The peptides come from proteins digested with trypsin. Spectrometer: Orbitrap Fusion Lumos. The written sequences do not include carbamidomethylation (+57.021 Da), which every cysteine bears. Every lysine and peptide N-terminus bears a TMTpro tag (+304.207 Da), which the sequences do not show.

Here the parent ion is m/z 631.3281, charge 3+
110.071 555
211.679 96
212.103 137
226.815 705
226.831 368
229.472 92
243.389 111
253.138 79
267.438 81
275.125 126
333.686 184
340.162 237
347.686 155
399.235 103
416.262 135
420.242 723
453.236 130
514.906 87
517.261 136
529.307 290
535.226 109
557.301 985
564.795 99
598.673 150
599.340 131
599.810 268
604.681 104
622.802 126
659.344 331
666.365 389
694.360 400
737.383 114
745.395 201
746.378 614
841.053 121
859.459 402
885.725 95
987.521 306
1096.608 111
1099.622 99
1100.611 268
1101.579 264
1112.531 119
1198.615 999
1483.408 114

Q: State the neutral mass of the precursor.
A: Applying (m/z − 1.00728) × 3 yields 1890.962 Da.

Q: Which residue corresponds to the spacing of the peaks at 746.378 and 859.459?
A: The gap is 113.081, which matches leucine or isoleucine (L/I), residue mass 113.084.

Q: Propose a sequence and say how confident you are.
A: DHHPNQLSGGELQR (0.99)

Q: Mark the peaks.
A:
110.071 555 immonium H
211.679 96 n/a
212.103 137 int PN
226.815 705 n/a
226.831 368 n/a
229.472 92 n/a
243.389 111 n/a
253.138 79 n/a
267.438 81 n/a
275.125 126 int HH
333.686 184 n/a
340.162 237 int PNQ
347.686 155 b(3)(2+)
399.235 103 y(3)-NH3
416.262 135 y(3)
420.242 723 b(1)
453.236 130 b(5)(2+)
514.906 87 n/a
517.261 136 b(6)(2+)
529.307 290 a(2)
535.226 109 n/a
557.301 985 b(2)
564.795 99 b(7)-H2O(2+)
598.673 150 n/a
599.340 131 n/a
599.810 268 y(11)(2+)
604.681 104 n/a
622.802 126 n/a
659.344 331 y(6)
666.365 389 a(3)
694.360 400 b(3)
737.383 114 n/a
745.395 201 n/a
746.378 614 y(7)
841.053 121 n/a
859.459 402 y(8)
885.725 95 n/a
987.521 306 y(9)
1096.608 111 n/a
1099.622 99 n/a
1100.611 268 n/a
1101.579 264 y(10)
1112.531 119 n/a
1198.615 999 y(11)
1483.408 114 n/a

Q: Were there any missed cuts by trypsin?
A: None.